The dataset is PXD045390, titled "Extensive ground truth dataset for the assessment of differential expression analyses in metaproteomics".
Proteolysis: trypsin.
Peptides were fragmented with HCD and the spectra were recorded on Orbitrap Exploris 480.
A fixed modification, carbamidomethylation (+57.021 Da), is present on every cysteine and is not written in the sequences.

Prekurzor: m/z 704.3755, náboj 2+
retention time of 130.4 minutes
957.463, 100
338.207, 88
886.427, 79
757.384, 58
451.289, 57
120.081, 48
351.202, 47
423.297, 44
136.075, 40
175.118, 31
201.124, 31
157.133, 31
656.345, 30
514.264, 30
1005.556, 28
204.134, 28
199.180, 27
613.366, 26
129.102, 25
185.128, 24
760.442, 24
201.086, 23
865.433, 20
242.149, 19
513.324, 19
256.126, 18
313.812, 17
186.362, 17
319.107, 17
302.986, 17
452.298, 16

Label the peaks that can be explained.
204.134 is y2 +GK, 351.202 is y3 +F, 514.264 is y4 +Y, 656.345 is y6 +AA, 757.384 is y7 +T, 886.427 is y8 +E, 957.463 is y9 +A, 338.207 is b3 +[-17.0265]-QLL, 451.289 is b4 +L, 129.102 is y1-H2O, 423.297 is a4, 157.133 is internal LA-CO, 185.128 is internal LA, 201.086 is internal AE, 120.081 is imm. F, 136.075 is imm. Y

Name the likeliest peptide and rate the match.
[-17.0265]-QLLLAETAAYFGK, almost certain